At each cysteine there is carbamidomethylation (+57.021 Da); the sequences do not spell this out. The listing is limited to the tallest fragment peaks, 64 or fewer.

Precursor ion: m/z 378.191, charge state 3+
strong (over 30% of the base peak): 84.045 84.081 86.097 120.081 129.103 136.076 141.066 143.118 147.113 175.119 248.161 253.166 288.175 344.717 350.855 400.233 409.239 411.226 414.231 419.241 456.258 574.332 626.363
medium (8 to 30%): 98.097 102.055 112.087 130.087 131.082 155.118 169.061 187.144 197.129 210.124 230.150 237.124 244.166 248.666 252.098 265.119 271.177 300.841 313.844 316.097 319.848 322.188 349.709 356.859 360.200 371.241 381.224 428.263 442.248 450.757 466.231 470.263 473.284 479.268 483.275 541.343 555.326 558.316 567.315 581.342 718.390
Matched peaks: 84.05: a1, 86.10: immonium L/I, 102.06: immonium E, 112.09: immonium R-NH3, 120.08: immonium F, 141.07: a2, 169.06: b2, 175.12: y1, 210.12: y3++, 252.10: b3-CH4SO, 288.18: y4++, 316.10: b3, 322.19: y2, 344.72: y5++, 356.86: parent-CH4SO+++, 400.23: y6-H2O++, 409.24: y6++, 419.24: y3, 558.32: y4-NH3
Top candidate: [-18.0106]-EGM[+15.9949]ELRPFR
Posterior probability: 99%
Modified residues: cyclisation to pyroglutamate on the N-terminus and oxidation on M3
Molecular formula: C49H77N15O14S
Bond coverage: 7 of 8
Order not fixed by the main ion series: E1-G2

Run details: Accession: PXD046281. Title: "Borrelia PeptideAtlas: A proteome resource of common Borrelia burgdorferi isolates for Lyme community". Source species: Borreliella burgdorferi. Recorded for this sample: run type: fraction series; strain: B31-5A4; extract: total proteome, high pH reversed-phase fractionation; fraction: fraction 4.